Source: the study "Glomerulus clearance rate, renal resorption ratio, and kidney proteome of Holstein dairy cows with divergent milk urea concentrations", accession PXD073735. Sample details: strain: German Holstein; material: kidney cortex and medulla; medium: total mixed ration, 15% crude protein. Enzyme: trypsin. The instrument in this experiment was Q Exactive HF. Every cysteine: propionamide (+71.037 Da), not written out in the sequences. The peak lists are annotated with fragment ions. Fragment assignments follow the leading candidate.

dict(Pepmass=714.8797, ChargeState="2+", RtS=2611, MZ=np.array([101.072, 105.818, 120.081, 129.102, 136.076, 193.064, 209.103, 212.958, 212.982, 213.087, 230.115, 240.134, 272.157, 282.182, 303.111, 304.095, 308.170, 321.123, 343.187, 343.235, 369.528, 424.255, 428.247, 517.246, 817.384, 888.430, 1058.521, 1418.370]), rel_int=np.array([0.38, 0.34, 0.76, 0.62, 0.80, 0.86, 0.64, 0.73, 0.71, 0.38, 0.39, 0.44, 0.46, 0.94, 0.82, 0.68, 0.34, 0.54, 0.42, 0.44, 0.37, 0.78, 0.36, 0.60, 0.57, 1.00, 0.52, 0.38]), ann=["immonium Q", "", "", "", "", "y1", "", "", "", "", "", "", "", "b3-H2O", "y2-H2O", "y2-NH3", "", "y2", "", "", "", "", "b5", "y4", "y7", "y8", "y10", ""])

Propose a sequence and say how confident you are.
VTVAGLAGKDPVQC (secure)

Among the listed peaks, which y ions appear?
y1, y2, y4, y7, y8 and y10.

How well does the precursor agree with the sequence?
Error in ppm: +0.4 (calculated m/z 714.8794).

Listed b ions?
b5.